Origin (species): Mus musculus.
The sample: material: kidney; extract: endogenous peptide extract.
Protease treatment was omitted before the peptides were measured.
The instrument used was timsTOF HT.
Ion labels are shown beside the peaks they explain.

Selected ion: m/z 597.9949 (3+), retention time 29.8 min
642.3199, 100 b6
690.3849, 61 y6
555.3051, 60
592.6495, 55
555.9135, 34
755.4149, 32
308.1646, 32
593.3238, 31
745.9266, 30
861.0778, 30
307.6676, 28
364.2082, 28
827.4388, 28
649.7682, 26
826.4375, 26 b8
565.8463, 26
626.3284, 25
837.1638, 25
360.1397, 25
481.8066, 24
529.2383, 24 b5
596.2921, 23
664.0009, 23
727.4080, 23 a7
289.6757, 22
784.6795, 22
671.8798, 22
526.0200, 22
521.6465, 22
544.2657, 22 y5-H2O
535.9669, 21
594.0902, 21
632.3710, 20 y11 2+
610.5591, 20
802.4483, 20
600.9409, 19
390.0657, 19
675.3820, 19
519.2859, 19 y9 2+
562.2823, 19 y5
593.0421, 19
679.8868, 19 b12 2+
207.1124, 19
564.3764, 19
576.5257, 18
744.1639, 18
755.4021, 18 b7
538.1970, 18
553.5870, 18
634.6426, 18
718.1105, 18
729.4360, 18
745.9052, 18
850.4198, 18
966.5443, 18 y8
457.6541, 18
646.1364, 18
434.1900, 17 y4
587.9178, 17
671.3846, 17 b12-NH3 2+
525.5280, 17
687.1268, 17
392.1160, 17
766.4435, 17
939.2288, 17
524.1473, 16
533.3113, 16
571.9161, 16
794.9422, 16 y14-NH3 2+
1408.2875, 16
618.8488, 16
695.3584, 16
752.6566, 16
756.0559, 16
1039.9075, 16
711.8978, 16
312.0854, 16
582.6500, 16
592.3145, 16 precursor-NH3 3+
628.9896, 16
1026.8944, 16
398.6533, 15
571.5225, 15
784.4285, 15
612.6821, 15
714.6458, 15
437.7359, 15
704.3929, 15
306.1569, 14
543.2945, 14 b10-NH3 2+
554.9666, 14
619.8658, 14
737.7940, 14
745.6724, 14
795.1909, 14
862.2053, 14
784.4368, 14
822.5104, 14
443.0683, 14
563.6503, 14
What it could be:
1. GERADLIAYLKKATNE, fairly high, 90%
Formula: C78H130N22O26 | Precursor mass error: +5.7 ppm | Bond coverage: 7 of 15 | Source protein: Cytochrome c, somatic (Cycs, P62897) | Organism: Mus musculus | Observed mass: 1790.963 Da | Residues the ladder does not order: G1-D5, Y9-L10, A13-E16